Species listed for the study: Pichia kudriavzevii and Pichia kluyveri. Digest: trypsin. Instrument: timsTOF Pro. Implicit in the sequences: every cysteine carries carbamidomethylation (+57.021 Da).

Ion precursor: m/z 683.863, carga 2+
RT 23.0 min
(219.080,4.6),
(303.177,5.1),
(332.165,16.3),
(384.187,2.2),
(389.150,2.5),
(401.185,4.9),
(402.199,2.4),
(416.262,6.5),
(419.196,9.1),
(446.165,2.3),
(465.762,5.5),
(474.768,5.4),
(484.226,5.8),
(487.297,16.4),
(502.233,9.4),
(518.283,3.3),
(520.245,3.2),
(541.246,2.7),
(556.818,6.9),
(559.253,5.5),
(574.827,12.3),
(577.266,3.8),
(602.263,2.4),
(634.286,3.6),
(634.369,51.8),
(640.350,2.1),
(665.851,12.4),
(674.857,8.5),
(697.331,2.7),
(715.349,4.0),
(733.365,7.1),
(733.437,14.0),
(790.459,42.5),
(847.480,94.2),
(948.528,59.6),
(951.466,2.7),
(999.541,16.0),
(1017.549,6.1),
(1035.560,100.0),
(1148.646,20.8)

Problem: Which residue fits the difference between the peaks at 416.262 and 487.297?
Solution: A difference of 71.035 is observed; it matches alanine (A), residue mass 71.037.

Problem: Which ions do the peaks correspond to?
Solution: 219.080 [b2], 303.177 [y3], 332.165 [b3], 401.185 [b4-H2O], 416.262 [y4], 419.196 [b4], 465.762 [y10-H2O^2], 474.768 [y10^2], 487.297 [y5], 502.233 [b5-H2O], 518.283 [y11^2], 520.245 [b5], 559.253 [b6-H2O], 574.827 [y12^2], 577.266 [b6], 634.286 [b7], 634.369 [y6], 640.350 [y13^2], 674.857 [precursor-H2O^2], 715.349 [b8-H2O], 733.437 [y7], 790.459 [y8], 847.480 [y9], 948.528 [y10], 951.466 [b10], 1017.549 [y11-H2O], 1035.560 [y11], 1148.646 [y12]

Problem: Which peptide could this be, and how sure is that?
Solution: SMISTGGVFALGAR (high, 99%)

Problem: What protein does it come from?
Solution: mannan endo-1,6-alpha-mannosidase (C5L36_0B08180, A0A2U9R2M8, Pichia kudriavzevii), residues 251 to 264; the same sequence is also encoded elsewhere (other genes: 1).